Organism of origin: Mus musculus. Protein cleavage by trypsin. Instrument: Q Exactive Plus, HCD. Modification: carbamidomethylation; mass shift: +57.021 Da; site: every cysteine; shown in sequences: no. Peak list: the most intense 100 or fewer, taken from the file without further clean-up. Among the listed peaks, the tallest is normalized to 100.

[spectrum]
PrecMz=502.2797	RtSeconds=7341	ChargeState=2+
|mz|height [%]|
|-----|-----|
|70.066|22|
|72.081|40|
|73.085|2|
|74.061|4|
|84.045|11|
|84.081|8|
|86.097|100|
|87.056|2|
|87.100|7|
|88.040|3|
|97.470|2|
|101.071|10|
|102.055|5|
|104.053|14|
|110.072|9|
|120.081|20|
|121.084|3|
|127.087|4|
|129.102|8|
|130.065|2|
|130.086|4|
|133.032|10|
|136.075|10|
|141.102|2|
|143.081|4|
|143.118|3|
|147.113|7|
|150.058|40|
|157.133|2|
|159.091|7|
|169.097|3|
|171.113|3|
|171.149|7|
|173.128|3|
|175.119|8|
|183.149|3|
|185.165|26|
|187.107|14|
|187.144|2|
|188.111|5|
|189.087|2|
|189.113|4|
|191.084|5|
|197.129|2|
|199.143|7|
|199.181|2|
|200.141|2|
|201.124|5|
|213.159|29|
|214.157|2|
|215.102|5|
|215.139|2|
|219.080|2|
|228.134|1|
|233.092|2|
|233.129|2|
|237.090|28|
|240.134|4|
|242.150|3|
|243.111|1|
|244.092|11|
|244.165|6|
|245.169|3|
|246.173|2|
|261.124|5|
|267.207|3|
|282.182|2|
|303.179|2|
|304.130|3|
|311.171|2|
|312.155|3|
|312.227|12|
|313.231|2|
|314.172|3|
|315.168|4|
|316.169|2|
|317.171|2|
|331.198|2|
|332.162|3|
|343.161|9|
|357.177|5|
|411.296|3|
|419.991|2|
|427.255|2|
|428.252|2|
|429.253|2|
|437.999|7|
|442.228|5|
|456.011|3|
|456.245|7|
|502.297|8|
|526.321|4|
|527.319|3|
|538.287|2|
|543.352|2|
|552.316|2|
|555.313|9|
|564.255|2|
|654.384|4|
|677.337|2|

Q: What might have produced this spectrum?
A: VLVVDQLSM (secure, 99%)

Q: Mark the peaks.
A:
- immonium L/I, 86.10
- immonium V, 72.08
- y(1), 150.06
- b(2), 213.16
- y(2), 237.09
- a(2), 185.17
- VD-CO internal, 187.11
- immonium M, 104.05
- b(3), 312.23
- DQ internal, 244.09
- immonium Q-NH3, 84.05
- immonium Q, 101.07
- VDQ internal, 343.16
- immonium L/I isotope, 87.10
- VV internal, 199.14
- VV-CO internal, 171.15
- VDQL internal, 456.25
- LS internal, 201.12
- DQL internal, 357.18
- VVDQ internal, 442.23
- VD internal, 215.10
- b(5), 526.32
- b(6), 654.38
- VVD internal, 314.17
- immonium D, 88.04
- LS-CO internal, 173.13
- b(4), 411.30
- QL internal, 242.15
- y(3)-H2O, 332.16
- y(2)-H2O, 219.08
- immonium V isotope, 73.09
- LVVD internal, 427.26
- b(3) isotope, 313.23

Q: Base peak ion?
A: m/z 86.097 is identified as immonium L/I, representing the immonium ion of leucine or isoleucine.

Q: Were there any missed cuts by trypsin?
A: The peptide contains none.

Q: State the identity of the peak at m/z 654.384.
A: The signal at m/z 654.384 is annotated b(6): the first 6 residues (VLVVDQ), charge 1+.